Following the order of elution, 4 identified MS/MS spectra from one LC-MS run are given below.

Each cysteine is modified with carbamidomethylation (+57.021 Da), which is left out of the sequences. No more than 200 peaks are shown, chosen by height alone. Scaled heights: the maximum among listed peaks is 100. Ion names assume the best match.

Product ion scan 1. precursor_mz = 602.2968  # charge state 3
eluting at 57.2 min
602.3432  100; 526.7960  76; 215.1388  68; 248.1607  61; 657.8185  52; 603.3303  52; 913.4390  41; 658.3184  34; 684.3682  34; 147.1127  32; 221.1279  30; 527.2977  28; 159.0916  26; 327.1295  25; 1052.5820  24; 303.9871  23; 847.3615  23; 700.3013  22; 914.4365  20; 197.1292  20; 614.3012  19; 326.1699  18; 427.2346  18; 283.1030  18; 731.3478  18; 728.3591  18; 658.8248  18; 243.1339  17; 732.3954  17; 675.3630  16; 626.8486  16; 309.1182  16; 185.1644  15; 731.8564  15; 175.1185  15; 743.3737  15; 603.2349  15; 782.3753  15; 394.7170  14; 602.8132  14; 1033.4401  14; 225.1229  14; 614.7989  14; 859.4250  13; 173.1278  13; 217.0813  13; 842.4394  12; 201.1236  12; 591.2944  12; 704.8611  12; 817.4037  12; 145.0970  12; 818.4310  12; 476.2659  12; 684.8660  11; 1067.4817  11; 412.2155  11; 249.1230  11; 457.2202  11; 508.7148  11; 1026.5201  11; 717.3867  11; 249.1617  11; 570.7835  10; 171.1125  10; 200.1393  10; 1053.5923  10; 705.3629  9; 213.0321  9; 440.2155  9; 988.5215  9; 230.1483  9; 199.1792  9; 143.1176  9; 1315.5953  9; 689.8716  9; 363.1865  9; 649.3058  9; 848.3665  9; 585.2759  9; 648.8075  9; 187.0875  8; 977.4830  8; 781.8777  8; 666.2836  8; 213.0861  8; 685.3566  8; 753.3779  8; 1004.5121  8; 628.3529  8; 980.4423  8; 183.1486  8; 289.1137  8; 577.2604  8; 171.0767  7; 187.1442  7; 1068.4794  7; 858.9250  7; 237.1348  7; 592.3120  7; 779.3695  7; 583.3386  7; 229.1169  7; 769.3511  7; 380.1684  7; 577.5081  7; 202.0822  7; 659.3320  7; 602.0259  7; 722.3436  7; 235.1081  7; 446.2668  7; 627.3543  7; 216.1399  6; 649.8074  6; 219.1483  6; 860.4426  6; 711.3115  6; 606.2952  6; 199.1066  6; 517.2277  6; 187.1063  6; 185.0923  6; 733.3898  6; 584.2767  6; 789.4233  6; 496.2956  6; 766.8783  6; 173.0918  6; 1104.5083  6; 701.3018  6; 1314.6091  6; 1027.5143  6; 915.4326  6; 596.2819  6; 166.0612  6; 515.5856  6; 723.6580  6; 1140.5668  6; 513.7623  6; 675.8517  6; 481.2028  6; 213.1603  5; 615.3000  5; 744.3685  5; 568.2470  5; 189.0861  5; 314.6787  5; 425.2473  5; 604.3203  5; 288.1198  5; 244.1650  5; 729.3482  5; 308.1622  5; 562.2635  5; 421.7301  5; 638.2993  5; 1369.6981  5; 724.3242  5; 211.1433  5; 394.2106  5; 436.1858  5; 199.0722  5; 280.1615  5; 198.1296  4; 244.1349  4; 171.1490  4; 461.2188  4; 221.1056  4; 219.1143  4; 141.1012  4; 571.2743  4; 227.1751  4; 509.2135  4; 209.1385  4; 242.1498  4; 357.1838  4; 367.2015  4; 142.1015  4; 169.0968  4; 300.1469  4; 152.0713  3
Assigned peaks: 147.1127 y1, 248.1607 y2, 363.1865 y3, 476.2659 y4, 591.2944 y5, 728.3591 y6, 913.4390 y8, 457.2202 y8²⁺, 1026.5201 y9, 513.7623 y9²⁺, 1140.5668 y10, 570.7835 y10²⁺, 614.3012 y11²⁺, 1314.6091 y12, 657.8185 y12²⁺, 731.3478 y13²⁺, 781.8777 y14²⁺, 243.1339 b2, 779.3695 b7, 230.1483 y2-H2O, 173.0918 y3-H2O²⁺, 562.2635 y10-NH3²⁺, 648.8075 y12-H2O²⁺, 649.3058 y12-NH3²⁺, 722.3436 y13-H2O²⁺, 225.1229 b2-H2O, 326.1699 b3-H2O, 215.1388 a2, 596.2819 parent-H2O³⁺, 289.1137 SSN internal, 436.1858 FSSN internal, 481.2028 HDLD internal, 216.1399 a2 M+1, 244.1349 b2 M+1, 249.1617 y2 M+1, 614.7989 y11²⁺ M+1, 615.3000 y11²⁺ M+2, 649.8074 y12-NH3²⁺ M+1, 658.3184 y12²⁺ M+1, 658.8248 y12²⁺ M+2, 659.3320 y12²⁺ M+3, 782.3753 y14²⁺ M+1, 914.4365 y8 M+1, 915.4326 y8 M+2, 1027.5143 y9 M+1
First choice: ELTFSSNIGQHDLDTK, 99%
Theoretical neutral mass: 1803.8639 Da
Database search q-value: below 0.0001

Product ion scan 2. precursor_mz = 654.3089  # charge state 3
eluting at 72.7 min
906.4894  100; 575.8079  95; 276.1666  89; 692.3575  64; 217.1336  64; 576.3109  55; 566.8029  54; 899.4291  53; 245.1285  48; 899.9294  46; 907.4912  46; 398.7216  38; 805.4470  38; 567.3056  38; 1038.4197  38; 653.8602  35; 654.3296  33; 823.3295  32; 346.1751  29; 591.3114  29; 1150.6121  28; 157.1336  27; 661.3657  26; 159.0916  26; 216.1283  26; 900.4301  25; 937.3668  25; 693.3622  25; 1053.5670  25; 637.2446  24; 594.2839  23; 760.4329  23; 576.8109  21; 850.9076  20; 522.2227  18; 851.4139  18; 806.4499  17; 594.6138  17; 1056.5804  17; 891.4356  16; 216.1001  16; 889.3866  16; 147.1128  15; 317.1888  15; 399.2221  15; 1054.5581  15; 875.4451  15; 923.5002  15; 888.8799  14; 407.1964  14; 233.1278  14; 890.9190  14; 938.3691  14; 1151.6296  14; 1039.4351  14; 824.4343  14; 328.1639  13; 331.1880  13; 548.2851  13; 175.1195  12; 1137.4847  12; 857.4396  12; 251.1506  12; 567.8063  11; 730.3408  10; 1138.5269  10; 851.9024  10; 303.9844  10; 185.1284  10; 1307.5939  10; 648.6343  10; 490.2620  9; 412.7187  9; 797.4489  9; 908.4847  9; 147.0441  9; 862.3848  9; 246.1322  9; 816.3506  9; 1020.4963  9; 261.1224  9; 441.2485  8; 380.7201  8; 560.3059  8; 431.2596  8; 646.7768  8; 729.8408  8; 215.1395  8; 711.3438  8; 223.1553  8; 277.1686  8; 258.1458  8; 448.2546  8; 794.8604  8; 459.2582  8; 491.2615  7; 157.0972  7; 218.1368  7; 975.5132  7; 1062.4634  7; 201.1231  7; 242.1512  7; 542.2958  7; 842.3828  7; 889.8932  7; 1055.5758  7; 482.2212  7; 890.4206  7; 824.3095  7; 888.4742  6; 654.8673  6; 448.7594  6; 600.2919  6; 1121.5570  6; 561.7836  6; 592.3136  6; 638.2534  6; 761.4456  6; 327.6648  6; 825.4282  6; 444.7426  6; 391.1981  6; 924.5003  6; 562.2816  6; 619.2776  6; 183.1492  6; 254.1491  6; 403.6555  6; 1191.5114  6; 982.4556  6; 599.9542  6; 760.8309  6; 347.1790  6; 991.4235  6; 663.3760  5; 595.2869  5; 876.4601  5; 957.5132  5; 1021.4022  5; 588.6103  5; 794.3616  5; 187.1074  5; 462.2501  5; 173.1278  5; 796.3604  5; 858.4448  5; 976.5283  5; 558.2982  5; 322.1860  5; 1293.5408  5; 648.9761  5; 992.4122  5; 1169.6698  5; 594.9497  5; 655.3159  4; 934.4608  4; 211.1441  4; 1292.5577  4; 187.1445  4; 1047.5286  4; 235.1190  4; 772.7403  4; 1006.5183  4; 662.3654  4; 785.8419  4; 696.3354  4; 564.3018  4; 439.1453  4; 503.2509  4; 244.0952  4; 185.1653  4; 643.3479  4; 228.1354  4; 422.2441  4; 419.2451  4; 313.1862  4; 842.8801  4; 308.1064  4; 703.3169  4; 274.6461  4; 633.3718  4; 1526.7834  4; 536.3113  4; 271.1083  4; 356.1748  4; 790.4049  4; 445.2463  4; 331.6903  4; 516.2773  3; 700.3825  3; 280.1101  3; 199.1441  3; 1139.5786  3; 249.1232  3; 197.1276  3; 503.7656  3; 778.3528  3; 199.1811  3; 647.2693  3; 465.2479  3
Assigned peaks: 175.1195 y1, 322.1860 y2, 482.2212 y3, 619.2776 y4, 862.3848 y6, 991.4235 y7, 1062.4634 y8, 1191.5114 y9, 1292.5577 y10, 646.7768 y10²⁺, 703.3169 y11²⁺, 760.8309 y12²⁺, 888.8799 y15²⁺, 185.1284 b2, 242.1512 b3, 313.1862 b4, 441.2485 b5, 899.4291 b9, 816.3506 y13-NH3²⁺, 1138.5269 b12-H2O, 157.1336 a2, 648.6343 parent-NH3³⁺, 159.0916 imm. W, 889.3866 y15²⁺ M+1, 889.8932 y15²⁺ M+2, 900.4301 b9 M+1
First choice: ALGAQDLTEAEGWHCFR, 90% / YPIEHGIITNWDDMEK, 5%
Theoretical neutral mass: 1959.8897 Da
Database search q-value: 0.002
Likely interfering peptide: GVPFTLTTVDTR, 2+, precursor 653.85. Ions: 157.0972 b2, 254.1491 b3, 276.1666 y2, 391.1981 y3, 490.2620 y4, 591.3114 y5, 692.3575 y6, 805.4470 y7, 906.4894 y8, 1053.5670 y9, 1150.6121 y10

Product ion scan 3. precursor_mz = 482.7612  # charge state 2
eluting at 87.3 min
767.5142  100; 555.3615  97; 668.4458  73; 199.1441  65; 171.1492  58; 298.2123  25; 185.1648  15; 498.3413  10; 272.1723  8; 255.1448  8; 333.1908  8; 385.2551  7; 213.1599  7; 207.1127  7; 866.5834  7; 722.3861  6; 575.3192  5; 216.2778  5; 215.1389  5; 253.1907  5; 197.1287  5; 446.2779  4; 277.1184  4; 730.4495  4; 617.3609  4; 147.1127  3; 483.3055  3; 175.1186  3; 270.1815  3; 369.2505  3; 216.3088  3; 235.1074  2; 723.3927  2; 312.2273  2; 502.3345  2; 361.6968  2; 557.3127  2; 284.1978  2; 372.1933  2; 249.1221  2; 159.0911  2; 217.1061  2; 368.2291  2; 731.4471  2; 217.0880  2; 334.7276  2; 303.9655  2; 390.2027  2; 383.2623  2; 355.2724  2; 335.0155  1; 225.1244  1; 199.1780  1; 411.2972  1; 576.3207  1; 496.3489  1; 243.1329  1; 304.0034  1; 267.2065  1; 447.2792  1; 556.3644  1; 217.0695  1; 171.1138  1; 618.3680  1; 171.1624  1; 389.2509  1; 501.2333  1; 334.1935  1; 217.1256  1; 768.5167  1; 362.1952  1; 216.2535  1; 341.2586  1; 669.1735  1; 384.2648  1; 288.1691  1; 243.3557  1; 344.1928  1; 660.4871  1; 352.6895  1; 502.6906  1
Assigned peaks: 147.1127 y1, 333.1908 y2, 446.2779 y3, 575.3192 y4, 722.3861 y5, 361.6968 y5²⁺, 243.1329 b2, 390.2027 b3, 557.3127 y4-H2O, 352.6895 y5-H2O²⁺, 225.1244 b2-H2O, 372.1933 b3-H2O, 501.2333 b4-H2O, 215.1389 a2, 159.0911 imm. W, 334.1935 y2 M+1, 362.1952 y5²⁺ M+1, 447.2792 y3 M+1, 576.3207 y4 M+1, 723.3927 y5 M+1
First choice: ELFEIWK, 90%
Theoretical neutral mass: 963.5066 Da
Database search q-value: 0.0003
Likely interfering peptide: VVVLGLLPR, 2+, precursor 483.33. Ions: 175.1186 y1, 199.1441 b2, 272.1723 y2, 298.2123 b3, 385.2551 y3, 411.2972 b4, 498.3413 y4, 555.3615 y5, 668.4458 y6, 767.5142 y7, 866.5834 y8

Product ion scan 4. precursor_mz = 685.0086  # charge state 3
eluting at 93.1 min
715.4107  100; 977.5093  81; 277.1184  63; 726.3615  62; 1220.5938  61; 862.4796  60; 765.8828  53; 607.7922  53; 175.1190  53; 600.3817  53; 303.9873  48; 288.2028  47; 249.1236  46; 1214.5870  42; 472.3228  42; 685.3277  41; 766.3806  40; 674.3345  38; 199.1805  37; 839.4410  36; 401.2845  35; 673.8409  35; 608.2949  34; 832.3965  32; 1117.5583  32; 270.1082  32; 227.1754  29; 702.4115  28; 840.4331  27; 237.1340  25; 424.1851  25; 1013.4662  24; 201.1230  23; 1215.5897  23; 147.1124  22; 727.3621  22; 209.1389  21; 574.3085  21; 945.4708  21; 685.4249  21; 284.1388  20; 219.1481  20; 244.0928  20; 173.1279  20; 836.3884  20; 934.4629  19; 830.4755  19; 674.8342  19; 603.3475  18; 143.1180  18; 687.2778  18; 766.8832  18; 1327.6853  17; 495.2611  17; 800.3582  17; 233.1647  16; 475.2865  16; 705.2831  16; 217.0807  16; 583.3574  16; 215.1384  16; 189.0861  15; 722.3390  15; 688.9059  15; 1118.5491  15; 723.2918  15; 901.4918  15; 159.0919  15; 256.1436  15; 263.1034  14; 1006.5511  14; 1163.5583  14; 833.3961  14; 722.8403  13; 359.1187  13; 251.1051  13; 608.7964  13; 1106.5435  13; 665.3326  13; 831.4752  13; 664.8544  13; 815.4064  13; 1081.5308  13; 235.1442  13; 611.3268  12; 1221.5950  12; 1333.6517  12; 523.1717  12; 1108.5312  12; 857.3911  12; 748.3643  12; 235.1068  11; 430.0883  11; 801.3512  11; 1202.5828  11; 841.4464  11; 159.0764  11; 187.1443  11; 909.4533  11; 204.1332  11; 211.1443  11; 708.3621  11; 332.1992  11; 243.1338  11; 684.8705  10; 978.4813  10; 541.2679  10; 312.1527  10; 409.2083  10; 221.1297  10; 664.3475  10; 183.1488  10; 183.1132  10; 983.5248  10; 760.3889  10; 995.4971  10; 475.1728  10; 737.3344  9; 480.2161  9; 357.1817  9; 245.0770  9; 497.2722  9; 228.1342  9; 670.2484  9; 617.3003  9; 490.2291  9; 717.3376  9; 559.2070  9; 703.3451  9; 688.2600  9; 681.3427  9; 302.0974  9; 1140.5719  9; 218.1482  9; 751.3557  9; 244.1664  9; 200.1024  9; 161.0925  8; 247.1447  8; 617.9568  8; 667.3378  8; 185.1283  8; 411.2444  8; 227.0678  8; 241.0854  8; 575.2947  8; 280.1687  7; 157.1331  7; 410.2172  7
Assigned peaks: 175.1190 y1, 411.2444 y3, 574.3085 y4, 703.3451 y5, 832.3965 y6, 945.4708 y7, 1214.5870 y10, 607.7922 y10²⁺, 1327.6853 y11, 664.3475 y11²⁺, 237.1340 b2, 611.3268 b5, 726.3615 b6, 839.4410 b7, 1108.5312 b10, 1333.6517 b12-NH3, 667.3378 b12-NH3²⁺, 209.1389 a2, 608.2949 y10²⁺ M+1, 608.7964 y10²⁺ M+2, 664.8544 y11²⁺ M+1, 727.3621 b6 M+1, 833.3961 y6 M+1, 1215.5897 y10 M+1
First choice: HVINFDLPGDIEEYVHR, 99%
Theoretical neutral mass: 2052.0065 Da
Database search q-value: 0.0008
Likely interfering peptide: STNGDTFLGGEDFDQALLR, 3+, precursor 685.99. Ions: 189.0861 b2, 288.2028 y2, 401.2845 y3, 472.3228 y4, 600.3817 y5, 715.4107 y6, 723.2918 b7, 862.4796 y7, 977.5093 y8, 1106.5435 y9, 1220.5938 y11

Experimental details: The sample derives from Bos taurus. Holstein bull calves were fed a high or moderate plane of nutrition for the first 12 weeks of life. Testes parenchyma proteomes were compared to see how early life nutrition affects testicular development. The sample: material: testes parenchyma. Digestion enzyme: trypsin. MS/MS on Q Exactive, fragmentation by HCD.